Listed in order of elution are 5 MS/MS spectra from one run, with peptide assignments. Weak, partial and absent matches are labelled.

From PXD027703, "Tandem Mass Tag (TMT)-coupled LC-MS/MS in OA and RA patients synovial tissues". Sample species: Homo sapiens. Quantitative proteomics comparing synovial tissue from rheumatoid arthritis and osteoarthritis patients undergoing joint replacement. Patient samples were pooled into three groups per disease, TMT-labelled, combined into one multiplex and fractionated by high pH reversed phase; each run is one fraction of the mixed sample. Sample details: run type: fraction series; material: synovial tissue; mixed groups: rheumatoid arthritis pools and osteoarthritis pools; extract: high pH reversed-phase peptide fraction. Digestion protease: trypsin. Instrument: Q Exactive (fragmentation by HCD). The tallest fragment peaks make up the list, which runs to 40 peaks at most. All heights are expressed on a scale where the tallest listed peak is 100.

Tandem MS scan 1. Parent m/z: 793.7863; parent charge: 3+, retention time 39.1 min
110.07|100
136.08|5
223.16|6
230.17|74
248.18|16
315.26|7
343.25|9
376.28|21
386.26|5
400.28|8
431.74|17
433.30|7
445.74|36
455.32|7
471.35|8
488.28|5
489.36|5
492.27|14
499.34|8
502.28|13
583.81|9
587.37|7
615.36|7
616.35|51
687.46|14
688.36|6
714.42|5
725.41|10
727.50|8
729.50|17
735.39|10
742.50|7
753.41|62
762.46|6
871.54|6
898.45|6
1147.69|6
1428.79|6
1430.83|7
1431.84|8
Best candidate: [TMT6plex]-ALSDHHIYLEGTLLK[TMT6plex]PN (fairly high)
PTMs: a TMT 6/10/11-plex tag on the N-terminus and a TMT 6/10/11-plex tag on K15 | Bonds covered: 6 of 16 | Cleavage: one end was not made by the enzyme
Ions assigned: y3 at 587.37, b4 at 616.35, b5 at 753.41, b6^2+ at 445.74, b7^2+ at 502.28, b8^2+ at 583.81, a5 at 725.41, internal K[TMT6plex]P at 455.32, internal LK[TMT6plex] at 471.35, imm H at 110.07, imm Y at 136.08, intact tag at 230.17

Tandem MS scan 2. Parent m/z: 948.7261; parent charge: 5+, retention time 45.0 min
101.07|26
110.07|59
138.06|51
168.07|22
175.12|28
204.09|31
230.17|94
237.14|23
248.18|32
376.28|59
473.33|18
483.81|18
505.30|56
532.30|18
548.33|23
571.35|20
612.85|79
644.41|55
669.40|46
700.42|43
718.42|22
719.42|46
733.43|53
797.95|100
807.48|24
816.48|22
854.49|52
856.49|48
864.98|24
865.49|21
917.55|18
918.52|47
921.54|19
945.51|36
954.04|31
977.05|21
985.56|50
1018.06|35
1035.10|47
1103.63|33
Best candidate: [TMT6plex]-K[TMT6plex]LHEEEIQELQAQIQEQHVQIDVDVSK[TMT6plex]PDLTAALR with an M+1 precursor (fairly high)
PTMs: a TMT 6/10/11-plex tag on the N-terminus, a TMT 6/10/11-plex tag on K1 and a TMT 6/10/11-plex tag on K27 | Bonds covered: 19 of 34
Ions assigned: y1 at 175.12, y6 at 644.41, y8 at 856.49, y11^2+ at 700.42, y13^2+ at 807.48, y15^2+ at 921.54, y16^2+ at 985.56, y17^2+ at 1035.10, y18^2+ at 1103.63, b4^2+ at 483.81, b5^2+ at 548.33, b6^2+ at 612.85, b7^2+ at 669.40, b8^2+ at 733.43, b9^2+ at 797.95, b9^3+ at 532.30, b10^2+ at 854.49, b11^2+ at 918.52, b12^2+ at 954.04, b13^2+ at 1018.06, y16-17^2+ at 977.05, internal HV at 237.14, imm Q at 101.07, imm H at 110.07, intact tag at 230.17

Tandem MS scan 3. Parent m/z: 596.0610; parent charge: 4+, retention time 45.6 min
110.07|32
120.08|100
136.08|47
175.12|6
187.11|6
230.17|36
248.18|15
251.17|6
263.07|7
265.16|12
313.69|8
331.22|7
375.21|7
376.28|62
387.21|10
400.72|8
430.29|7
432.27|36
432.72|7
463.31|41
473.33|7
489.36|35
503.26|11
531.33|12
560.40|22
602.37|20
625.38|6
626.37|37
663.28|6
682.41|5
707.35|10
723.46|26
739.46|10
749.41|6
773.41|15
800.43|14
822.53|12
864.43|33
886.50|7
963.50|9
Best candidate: [TMT6plex]-TTPPM[Oxidation]LDSDGSFFLYSK[TMT6plex] with an M+1 precursor (medium); else [TMT6plex]-TTPP[Oxidation]MLDSDGSFFLYSK[TMT6plex] with an M+1 precursor (very low); else [TMT6plex]-TTP[Oxidation]PMLDSDGSFFLYSK[TMT6plex] with an M+1 precursor (very low)
These differ only in where the modification sits.
Ions assigned, taking the likeliest candidate: y1 at 376.28, y2 at 463.31, y3^2+ at 313.69, y4 at 739.46, b1 at 331.22, b2 at 432.27, b4 at 626.37, b5 at 773.41, imm F at 120.08, imm Y at 136.08, intact tag at 230.17

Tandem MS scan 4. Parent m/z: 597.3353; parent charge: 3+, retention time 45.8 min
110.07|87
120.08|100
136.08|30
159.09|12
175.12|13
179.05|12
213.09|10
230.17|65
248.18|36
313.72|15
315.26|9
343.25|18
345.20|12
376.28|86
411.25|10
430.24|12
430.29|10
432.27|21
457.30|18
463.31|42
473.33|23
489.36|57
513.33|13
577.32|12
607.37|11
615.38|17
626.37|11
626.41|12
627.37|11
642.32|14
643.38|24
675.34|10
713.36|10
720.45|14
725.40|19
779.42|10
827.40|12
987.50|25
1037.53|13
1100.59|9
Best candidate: [TMT6plex]-ISM[Oxidation]PDFDLHLK[TMT6plex] (low)
Ions assigned: y1 at 376.28, y2 at 489.36, y3^2+ at 313.72, b1 at 343.25, b2 at 430.29, b3 at 577.32, b3-64 at 513.33, b5-64 at 725.40, b7-64 at 987.50, b8-64 at 1100.59, b9-18^2+ at 642.32, a1 at 315.26, internal PD at 213.09, imm H at 110.07, imm F at 120.08, intact tag at 230.17

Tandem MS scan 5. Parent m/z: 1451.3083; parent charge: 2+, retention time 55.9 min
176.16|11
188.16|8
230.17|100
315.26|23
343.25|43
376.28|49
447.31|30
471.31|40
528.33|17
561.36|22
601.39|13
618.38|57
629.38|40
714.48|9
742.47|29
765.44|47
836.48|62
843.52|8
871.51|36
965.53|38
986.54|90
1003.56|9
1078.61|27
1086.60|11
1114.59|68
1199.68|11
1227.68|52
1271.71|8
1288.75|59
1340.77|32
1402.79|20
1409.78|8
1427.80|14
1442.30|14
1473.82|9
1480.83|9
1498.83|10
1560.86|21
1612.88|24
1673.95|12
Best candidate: [TMT6plex]-IQGTLEDQIISANPLLEAFGNAK[TMT6plex] with an M+1 precursor (high)
PTMs: a TMT 6/10/11-plex tag on the N-terminus and a TMT 6/10/11-plex tag on K23 | Bonds covered: 21 of 22
Ions assigned: y1 at 376.28, y2 at 447.31, y3 at 561.36, y4 at 618.38, y5 at 765.44, y6 at 836.48, y7 at 965.53, y8 at 1078.61, y10 at 1288.75, y11 at 1402.79, y12 at 1473.82, y13 at 1560.86, y14 at 1673.95, b1 at 343.25, b2 at 471.31, b3 at 528.33, b4 at 629.38, b5 at 742.47, b6 at 871.51, b7 at 986.54, b8 at 1114.59, b9 at 1227.68, b10 at 1340.77, b11 at 1427.80, b12 at 1498.83, b13 at 1612.88, y10-17 at 1271.71, b11-18 at 1409.78, b12-18 at 1480.83, a1 at 315.26, a4 at 601.39, a6 at 843.52, a8 at 1086.60, a9 at 1199.68, p-17^2+ at 1442.30, intact tag at 230.17